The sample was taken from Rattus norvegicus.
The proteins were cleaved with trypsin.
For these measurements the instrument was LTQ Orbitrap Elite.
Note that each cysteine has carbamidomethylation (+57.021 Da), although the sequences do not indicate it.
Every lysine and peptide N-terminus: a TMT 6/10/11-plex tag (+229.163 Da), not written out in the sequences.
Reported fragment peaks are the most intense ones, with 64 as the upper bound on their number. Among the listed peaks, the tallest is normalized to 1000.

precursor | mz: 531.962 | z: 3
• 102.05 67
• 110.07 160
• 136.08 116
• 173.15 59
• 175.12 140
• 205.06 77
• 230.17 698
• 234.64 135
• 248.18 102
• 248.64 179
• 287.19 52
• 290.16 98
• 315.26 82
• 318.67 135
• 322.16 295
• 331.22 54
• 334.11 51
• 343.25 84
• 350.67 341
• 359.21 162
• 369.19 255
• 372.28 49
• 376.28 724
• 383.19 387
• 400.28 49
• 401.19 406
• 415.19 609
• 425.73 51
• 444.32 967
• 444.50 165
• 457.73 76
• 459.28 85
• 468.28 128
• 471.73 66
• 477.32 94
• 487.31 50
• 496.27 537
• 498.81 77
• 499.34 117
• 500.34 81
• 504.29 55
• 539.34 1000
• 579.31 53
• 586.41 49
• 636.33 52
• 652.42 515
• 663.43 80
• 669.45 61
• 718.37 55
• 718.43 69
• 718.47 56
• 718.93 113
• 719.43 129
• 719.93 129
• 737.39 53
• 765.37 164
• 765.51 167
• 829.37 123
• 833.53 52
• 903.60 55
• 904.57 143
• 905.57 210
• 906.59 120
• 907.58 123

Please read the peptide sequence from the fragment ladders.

Precursor m/z = 531.962, charge = 3+, neutral mass = 1592.864 Da.

y ladder, starting at 19.018 for water plus a proton, read from the C-terminus:
y1 376.28: +357.26 = K(+229.16)
y2 539.34: +163.06 = Y
y3 652.42: +113.08 = L/I
y4 765.51: +113.09 = L/I
Beyond the last y ion, up to the whole peptide (MH+): 828.36 = a stretch that the mass alone does not identify

b ladder (N-terminus first), start = proton (1.007):
b1 359.21: +358.20 = E with the terminal +229.16
b2 496.27: +137.06 = H
b? 829.37: +333.10 = a gap that may be M(+15.99) + W (this step gives no order)

Sequence with mass gaps: EH<gap 333.10>LLYK. Read L as L or I.

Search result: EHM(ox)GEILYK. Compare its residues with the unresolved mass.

The gap of 333.10 is M(ox)GE, calculated 333.099.
Peptide mass: 1592.864 Da (calculated).

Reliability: 99%
Fragment ions: y2 539.34; y1 376.28; tag ion 230.17; b5²⁺ 415.19; b2 496.27; y3 652.42; b4²⁺ 350.67; b3²⁺ 322.16; b2²⁺ 248.64; y4 765.51; b5-CH4SO 765.37; b1 359.21; imm. H 110.07; a2 468.28; b5 829.37; imm. Y 136.08; internal M(ox)G 205.06; imm. E 102.05; b6²⁺ 471.73; a1 331.22; b3-CH4SO 579.31; b4-CH4SO 636.33; internal M(ox)GE 334.11